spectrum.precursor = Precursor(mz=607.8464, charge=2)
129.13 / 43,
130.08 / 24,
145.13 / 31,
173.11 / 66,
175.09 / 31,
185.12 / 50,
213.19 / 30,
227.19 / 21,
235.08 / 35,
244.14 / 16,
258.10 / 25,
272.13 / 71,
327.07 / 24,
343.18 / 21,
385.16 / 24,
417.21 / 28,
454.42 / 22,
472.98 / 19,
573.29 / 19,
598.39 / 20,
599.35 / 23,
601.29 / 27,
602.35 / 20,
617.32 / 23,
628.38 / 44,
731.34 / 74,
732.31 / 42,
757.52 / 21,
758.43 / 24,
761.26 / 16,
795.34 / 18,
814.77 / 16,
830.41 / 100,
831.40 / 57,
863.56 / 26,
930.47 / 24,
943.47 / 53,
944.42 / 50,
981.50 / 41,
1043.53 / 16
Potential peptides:
  TAVIVNSLGANR (confidence 99%)
Modified residues: none
Chemical formula: C51H91N17O17
Bond coverage: 7 of 11
Source protein: Poly(ADP-ribose) polymerase family member 9 L homeolog isoform X1 (parp9.L, A0A1L8EV64)
Position in protein: 371-382
Taxon: Xenopus laevis
Order not shown by the fragments: T1-A2, S7-L8, G9-N11
Peak assignments: a2 = 145.13, b2 = 173.11, y1 = 175.09, a3 = 244.14, b3 = 272.13, y3-NH3 = 343.18, b4 = 385.16, y4 = 417.21, b6 = 598.39, y6 = 617.32, y7 = 731.34, y7 isotope = 732.31, y8 = 830.41, y8 isotope = 831.40, y9 = 943.47

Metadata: Sample: Xenopus laevis. Recorded for this sample: material: egg extract; extract: biotinylated H3.3 N-terminal tail peptide pull-down, streptavidin beads. Enzyme: trypsin. Acquired on Orbitrap Fusion with HCD. Expect fragment mass errors of up to 0.5 m/z.